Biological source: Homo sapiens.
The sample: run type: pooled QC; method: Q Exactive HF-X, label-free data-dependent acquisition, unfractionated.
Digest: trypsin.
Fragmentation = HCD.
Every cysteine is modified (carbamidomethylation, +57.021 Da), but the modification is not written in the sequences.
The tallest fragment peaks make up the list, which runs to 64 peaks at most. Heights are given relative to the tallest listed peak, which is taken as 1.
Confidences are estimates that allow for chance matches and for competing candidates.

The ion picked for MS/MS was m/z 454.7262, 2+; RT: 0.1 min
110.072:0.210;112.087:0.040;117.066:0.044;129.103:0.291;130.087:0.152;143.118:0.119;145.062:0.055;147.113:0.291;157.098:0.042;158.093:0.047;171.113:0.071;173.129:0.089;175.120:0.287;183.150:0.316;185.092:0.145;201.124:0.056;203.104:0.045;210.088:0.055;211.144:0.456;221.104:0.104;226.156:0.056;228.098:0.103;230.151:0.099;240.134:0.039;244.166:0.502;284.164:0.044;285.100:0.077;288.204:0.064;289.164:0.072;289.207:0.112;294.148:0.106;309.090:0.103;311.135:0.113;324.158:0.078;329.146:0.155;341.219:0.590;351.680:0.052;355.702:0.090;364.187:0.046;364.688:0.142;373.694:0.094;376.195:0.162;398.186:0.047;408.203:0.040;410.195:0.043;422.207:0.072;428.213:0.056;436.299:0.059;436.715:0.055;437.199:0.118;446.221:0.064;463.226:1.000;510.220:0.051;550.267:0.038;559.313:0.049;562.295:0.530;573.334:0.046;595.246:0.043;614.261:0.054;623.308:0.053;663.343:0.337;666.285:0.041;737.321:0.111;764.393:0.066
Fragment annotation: 175.120 [y1], 289.164 [y3], 376.195 [y4], 463.226 [y5], 562.295 [y6], 663.343 [y7], 764.393 [y8], 145.062 [b2], 446.221 [b5], 158.093 [y1-NH3], 373.694 [y8-H2O++], 228.098 [b3-H2O], 329.146 [b4-H2O], 428.213 [b5-H2O], 117.066 [a2], 112.087 [R-NH3 immonium]
Candidate peptides: {"GSTTVSSGGR": "99%"}
Modifications: none | Monoisotopic mass: 907.4359 Da | Precursor mass error: +2.1 ppm | Share of listed intensity explained: 35% | Backbone bonds with an ion: 7 of 9 | Taxon: Homo sapiens | Precursor neutral mass: 907.438 Da | Order not shown by the fragments: G1-S2